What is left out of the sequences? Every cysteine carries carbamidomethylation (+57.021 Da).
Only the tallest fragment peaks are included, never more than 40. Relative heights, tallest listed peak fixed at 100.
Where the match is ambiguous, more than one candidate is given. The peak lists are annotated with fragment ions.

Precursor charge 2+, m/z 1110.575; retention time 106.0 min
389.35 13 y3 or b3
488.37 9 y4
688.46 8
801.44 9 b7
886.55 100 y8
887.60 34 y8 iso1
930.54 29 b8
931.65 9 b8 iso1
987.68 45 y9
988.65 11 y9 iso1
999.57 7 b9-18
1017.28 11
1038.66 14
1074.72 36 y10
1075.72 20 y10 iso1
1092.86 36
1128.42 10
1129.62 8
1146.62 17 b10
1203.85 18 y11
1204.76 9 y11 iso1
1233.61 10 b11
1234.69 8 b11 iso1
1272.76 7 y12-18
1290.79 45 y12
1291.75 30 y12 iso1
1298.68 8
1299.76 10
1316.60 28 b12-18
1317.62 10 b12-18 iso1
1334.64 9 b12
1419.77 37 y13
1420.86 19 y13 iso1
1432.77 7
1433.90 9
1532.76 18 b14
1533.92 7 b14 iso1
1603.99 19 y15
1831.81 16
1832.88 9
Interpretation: VAW(+31.99)EVALESESTPTSLVLTR (0.75) or anything else (0.25)

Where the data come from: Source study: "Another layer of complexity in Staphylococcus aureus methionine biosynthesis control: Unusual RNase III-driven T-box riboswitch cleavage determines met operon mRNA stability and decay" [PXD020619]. Sample species: Staphylococcus aureus subsp. aureus str. Newman. Sample details: strain: Newman; material: cells; medium: chemically defined medium without methionine; treatment: methionine addition after methionine deprivation; dose: 10 mM methionine; time: 60 min after methionine addition; method: Orbitrap Elite, label-free. Proteins were digested with trypsin. Frag. method: CID. Low-resolution MS/MS; allow 0.5 m/z on fragment masses.